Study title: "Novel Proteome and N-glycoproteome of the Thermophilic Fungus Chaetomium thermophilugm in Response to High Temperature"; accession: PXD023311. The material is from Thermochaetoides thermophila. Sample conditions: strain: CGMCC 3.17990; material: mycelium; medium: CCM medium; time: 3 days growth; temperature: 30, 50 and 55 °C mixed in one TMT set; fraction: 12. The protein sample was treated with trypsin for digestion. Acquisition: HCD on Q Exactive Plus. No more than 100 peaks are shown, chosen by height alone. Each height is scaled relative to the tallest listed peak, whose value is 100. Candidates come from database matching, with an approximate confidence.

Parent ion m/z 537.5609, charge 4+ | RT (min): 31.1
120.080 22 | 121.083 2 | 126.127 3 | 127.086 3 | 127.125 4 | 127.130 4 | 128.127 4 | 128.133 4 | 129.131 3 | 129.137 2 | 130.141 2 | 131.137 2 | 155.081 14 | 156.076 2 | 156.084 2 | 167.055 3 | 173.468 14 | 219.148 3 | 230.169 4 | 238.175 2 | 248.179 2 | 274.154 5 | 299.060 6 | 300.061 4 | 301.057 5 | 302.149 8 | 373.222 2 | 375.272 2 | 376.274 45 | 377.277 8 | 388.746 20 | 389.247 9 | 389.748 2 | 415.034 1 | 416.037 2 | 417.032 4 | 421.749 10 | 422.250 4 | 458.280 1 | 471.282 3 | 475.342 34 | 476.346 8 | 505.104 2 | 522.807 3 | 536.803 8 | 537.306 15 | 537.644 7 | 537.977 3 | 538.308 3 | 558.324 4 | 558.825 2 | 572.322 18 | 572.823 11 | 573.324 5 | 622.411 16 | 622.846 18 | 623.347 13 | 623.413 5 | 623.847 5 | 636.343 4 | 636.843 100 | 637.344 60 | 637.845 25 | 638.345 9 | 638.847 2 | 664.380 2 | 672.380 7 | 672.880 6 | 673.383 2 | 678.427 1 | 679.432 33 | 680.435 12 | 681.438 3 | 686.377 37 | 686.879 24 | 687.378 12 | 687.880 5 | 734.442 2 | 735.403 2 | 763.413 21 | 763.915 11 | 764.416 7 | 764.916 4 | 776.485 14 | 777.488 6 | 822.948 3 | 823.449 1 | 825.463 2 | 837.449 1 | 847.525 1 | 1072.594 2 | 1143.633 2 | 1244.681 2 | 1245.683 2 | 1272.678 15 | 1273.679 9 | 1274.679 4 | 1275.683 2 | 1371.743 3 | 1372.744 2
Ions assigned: [(636.843, "b9^2+"), (637.344, "b9^2+ iso1"), (376.274, "y1"), (686.377, "b10^2+"), (475.342, "y2"), (679.432, "y4"), (637.845, "b9^2+ iso2"), (686.879, "b10^2+ iso1"), (120.080, "immonium F"), (763.413, "b12^2+"), (388.746, "y5^2+"), (572.322, "b8^2+"), (622.411, "y3"), (1272.678, "b9"), (776.485, "y5"), (155.081, "internal PG"), (687.378, "b10^2+ iso2"), (680.435, "y4 iso1"), (572.823, "b8^2+ iso1"), (763.915, "b12^2+ iso1"), (421.749, "b5^2+"), (1273.679, "b9 iso1"), (389.247, "y5^2+ iso1"), (638.345, "b9^2+ iso3"), (476.346, "y2 iso1"), (302.149, "internal PGF"), (377.277, "y1 iso1"), (764.416, "b12^2+ iso2"), (777.488, "y5 iso1"), (687.880, "b10^2+ iso3"), (573.324, "b8^2+ iso2"), (623.413, "y3 iso1"), (764.916, "b12^2+ iso3"), (230.169, "cleaved tag"), (422.250, "b5^2+ iso1"), (127.130, "reporter ion"), (1274.679, "b9 iso2"), (127.125, "reporter ion"), (128.127, "reporter ion"), (128.133, "reporter ion"), (126.127, "reporter ion"), (681.438, "y4 iso2"), (127.086, "internal PG-CO"), (471.282, "b6^2+"), (1371.743, "b10"), (129.131, "reporter ion"), (1244.681, "a9"), (130.141, "reporter ion"), (1245.683, "a9 iso1"), (825.463, "b5-NH3"), (389.748, "y5^2+ iso2"), (129.137, "reporter ion"), (1275.683, "b9 iso3"), (1072.594, "b7"), (131.137, "reporter ion"), (1372.744, "b10 iso1"), (238.175, "y2^2+"), (121.083, "immonium F iso1"), (1143.633, "b8"), (156.084, "internal PG iso1"), (458.280, "b2")]
Sequence: [TMT6plex]-LDRIDVMAEVPGFVK[TMT6plex], confident
Elemental formula: C92[13C]8H165N21[15N]2O26S
Error: -3.8 ppm
Bond coverage: 11 of 14
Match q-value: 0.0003
Residues the ladder does not order: L1-D2, R3-D5